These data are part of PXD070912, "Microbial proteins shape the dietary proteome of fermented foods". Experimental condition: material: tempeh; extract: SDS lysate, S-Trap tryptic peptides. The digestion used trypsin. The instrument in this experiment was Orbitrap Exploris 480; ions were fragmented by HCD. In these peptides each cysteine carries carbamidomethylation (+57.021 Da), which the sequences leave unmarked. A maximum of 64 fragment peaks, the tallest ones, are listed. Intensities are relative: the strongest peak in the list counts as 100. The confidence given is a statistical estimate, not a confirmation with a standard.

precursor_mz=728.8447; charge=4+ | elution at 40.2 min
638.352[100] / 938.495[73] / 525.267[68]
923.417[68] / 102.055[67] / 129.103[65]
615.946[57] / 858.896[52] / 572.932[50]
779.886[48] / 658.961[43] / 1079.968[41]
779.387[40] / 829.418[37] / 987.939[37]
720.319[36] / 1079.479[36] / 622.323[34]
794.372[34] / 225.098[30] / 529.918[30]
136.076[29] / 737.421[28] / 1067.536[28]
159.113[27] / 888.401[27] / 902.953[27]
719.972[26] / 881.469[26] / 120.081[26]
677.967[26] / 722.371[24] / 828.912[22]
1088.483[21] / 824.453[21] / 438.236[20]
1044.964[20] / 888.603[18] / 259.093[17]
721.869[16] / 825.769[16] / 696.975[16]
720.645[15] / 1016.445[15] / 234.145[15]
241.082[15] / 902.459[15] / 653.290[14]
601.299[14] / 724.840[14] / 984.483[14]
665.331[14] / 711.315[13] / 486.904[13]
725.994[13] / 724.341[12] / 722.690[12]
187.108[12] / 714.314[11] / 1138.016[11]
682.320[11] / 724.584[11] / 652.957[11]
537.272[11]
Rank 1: SHGGRKQGQHQQEEEEEGGSVLSGFSK (near certain, 99%)
Modified residues: none; Elemental formula: C119H186N40O46; Calculated mass: 2911.3445 Da; Precursor error: +1.8 ppm; Share of listed intensity explained: 71%; Bond coverage: 16 of 26; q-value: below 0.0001; Precursor neutral mass: 2911.350 Da; Residues whose order the peaks leave open: S1-H2, G3-H10, G24-F25, S26-K27
Annotation:
638.352[100] (y(6)) / 938.495[73] (y(10)) / 525.267[68] (y(5))
923.417[68] (b(16)²⁺) / 102.055[67] (immonium E) / 129.103[65] (y(1)-H2O)
615.946[57] (b(16)³⁺) / 858.896[52] (b(15)²⁺) / 572.932[50] (b(15)³⁺)
779.886[48] (?) / 658.961[43] (b(17)³⁺) / 1079.968[41] (b(20)-NH3²⁺)
779.387[40] (?) / 829.418[37] (?) / 987.939[37] (b(17)²⁺)
720.319[36] (?) / 1079.479[36] (b(20)-H2O²⁺) / 622.323[34] (?)
794.372[34] (b(14)²⁺) / 225.098[30] (b(2)) / 529.918[30] (b(14)³⁺)
136.076[29] (?) / 737.421[28] (y(7)) / 1067.536[28] (y(11))
159.113[27] (internal-SV-CO) / 888.401[27] (?) / 902.953[27] (?)
719.972[26] (?) / 881.469[26] (y(9)) / 120.081[26] (immonium F)
677.967[26] (b(18)³⁺) / 722.371[24] (?) / 828.912[22] (?)
1088.483[21] (b(20)²⁺) / 824.453[21] (y(8)) / 438.236[20] (y(4))
1044.964[20] (b(19)²⁺) / 888.603[18] (?) / 259.093[17] (internal-EE)
721.869[16] (?) / 825.769[16] (?) / 696.975[16] (b(19)³⁺)
720.645[15] (?) / 1016.445[15] (b(18)²⁺) / 234.145[15] (y(2))
241.082[15] (internal-EE-H2O) / 902.459[15] (?) / 653.290[14] (?)
601.299[14] (b(11)²⁺) / 724.840[14] (precursor-NH3⁴⁺ 13C) / 984.483[14] (?)
665.331[14] (b(12)²⁺) / 711.315[13] (?) / 486.904[13] (b(13)³⁺)
725.994[13] (?) / 724.341[12] (precursor-H2O⁴⁺) / 722.690[12] (?)
187.108[12] (internal-SV) / 714.314[11] (?) / 1138.016[11] (b(21)²⁺)
682.320[11] (?) / 724.584[11] (precursor-NH3⁴⁺) / 652.957[11] (?)
537.272[11] (b(10)²⁺)